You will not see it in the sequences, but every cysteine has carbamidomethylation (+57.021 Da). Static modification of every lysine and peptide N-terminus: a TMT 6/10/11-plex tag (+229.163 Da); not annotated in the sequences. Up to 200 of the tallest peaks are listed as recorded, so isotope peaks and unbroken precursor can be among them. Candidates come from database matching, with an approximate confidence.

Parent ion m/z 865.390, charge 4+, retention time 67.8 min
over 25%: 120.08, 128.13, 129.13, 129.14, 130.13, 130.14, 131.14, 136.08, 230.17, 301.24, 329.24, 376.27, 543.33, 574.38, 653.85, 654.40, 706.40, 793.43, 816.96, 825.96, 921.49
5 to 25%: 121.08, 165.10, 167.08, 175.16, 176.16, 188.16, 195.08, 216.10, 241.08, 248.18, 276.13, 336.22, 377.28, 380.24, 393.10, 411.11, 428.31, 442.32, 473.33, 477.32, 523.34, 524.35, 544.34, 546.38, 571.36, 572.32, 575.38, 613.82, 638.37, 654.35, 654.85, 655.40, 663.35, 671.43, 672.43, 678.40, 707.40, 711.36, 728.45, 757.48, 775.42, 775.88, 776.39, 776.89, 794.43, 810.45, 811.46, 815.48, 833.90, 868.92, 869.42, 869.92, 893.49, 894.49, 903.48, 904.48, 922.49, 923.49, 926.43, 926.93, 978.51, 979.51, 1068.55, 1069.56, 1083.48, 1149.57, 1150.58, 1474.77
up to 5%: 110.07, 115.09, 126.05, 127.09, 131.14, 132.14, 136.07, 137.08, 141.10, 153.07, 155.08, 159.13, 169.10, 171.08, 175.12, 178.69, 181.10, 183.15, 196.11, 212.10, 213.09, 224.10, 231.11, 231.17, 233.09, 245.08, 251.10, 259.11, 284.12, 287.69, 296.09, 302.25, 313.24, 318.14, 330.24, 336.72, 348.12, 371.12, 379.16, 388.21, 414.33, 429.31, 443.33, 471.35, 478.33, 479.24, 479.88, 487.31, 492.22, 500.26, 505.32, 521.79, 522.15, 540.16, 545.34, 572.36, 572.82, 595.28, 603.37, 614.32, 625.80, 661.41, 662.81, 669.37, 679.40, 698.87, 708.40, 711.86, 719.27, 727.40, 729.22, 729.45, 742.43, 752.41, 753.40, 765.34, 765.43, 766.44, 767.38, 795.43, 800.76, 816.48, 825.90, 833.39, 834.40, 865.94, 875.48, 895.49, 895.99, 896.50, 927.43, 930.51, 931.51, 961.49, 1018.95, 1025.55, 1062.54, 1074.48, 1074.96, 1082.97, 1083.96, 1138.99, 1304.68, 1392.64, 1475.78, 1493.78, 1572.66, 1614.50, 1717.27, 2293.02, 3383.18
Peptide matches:
1) VVDYSQFQES[Phospho]DDADEDYGRDSGPPTK - very high, 99%
Modified residues: phosphorylation on S10
Chemical formula: C139[13C]8H219N34[15N]2O58P
Theoretical neutral mass: 3457.5241 Da
Intensity explained: 75%
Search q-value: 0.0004
Protein's organism: Homo sapiens
Measured neutral mass: 3457.531 Da
Stretches of unproven order: Q8-D11, G18-R19
Fragment ions: 120.08 imm F, 121.08 imm F iso1, 127.09 int(GP-CO), 128.13 reporter ion, 129.13 reporter ion, 129.14 reporter ion, 130.13 reporter ion, 130.14 reporter ion, 131.14 reporter ion, 131.14 reporter ion, 132.14 reporter ion iso1, 136.08 imm Y, 137.08 imm Y iso1, 155.08 int(GP), 216.10 int(SQ), 230.17 whole tag, 231.17 whole tag iso1, 233.09 int(YS-H2O), 245.08 int(DE), 251.10 int(YS), 276.13 int(QF), 287.69 y3++, 301.24 a1, 302.25 a1 iso1, 329.24 b1, 330.24 b1 iso1, 336.22 y4++, 336.72 y4++ iso1, 376.27 y1, 377.28 y1 iso1, 379.16 int(YSQ), 428.31 b2, 429.31 b2 iso1, 477.32 y2, 478.33 y2 iso1, 492.22 int(DYGR), 543.33 b3, 544.34 b3 iso1, 545.34 b3 iso2, 572.32 y9++, 572.82 y9++ iso1, 574.38 y3, 575.38 y3 iso1, 653.85 y10++, 654.35 y10++ iso1, 654.40 y4-NH3, 654.85 y10++ iso2, 655.40 y4-NH3 iso1, 671.43 y4, 672.43 y4 iso1, 678.40 a4, 679.40 a4 iso1, 706.40 b4, 707.40 b4 iso1, 708.40 b4 iso2, 711.36 y11++, 711.86 y11++ iso1, 728.45 y5, 729.45 y5 iso1, 765.43 a5, 766.44 a5 iso1, 775.42 b5-H2O, 775.88 y12++, 776.39 y12++ iso1, 776.89 y12++ iso2, 793.43 b5, 794.43 b5 iso1, 795.43 b5 iso2, 815.48 y6, 816.48 y6 iso1, 833.39 y13++, 833.90 y13++ iso1, 834.40 y13++ iso2, 868.92 y14++, 869.42 y14++ iso1, 869.92 y14++ iso2, 893.49 a6, 894.49 a6 iso1, 895.49 a6 iso2, 896.50 a6 iso3, 903.48 b6-H2O, 904.48 b6-H2O iso1, 921.49 b6, 922.49 b6 iso1, 923.49 b6 iso2, 926.43 y15++, 926.93 y15++ iso1, 927.43 y15++ iso2, 930.51 y7, 931.51 y7 iso1, 1068.55 b7, 1069.56 b7 iso1, 1082.97 y18-H3PO4++, 1083.48 y18-H3PO4++ iso1, 2293.02 y19-H3PO4

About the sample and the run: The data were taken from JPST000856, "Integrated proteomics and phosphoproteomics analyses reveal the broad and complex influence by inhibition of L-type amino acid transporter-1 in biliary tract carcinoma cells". The material is from Homo sapiens. The enzyme used for digestion was trypsin. Mass spectrometer: Q Exactive.